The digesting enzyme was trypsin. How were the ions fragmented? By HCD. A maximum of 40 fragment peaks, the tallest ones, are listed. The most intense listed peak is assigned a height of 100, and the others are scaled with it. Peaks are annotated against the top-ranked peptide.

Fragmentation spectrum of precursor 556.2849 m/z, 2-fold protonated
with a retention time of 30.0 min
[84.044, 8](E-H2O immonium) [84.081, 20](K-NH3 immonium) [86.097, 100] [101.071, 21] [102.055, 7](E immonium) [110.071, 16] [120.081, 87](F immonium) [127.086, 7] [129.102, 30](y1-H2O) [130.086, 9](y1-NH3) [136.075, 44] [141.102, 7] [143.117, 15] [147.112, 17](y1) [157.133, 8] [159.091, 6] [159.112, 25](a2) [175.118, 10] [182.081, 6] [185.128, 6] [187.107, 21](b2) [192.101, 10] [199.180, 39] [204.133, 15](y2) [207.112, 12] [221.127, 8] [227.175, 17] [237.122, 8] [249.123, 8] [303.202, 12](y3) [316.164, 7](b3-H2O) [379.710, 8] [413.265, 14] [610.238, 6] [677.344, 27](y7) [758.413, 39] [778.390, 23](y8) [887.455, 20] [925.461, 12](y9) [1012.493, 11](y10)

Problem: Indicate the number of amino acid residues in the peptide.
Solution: Its length is 11 residues.

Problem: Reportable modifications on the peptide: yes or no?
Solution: None.

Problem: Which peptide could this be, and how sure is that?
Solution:
1. VSFTGSTEVGK | very high, 99%

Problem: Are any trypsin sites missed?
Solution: There are none.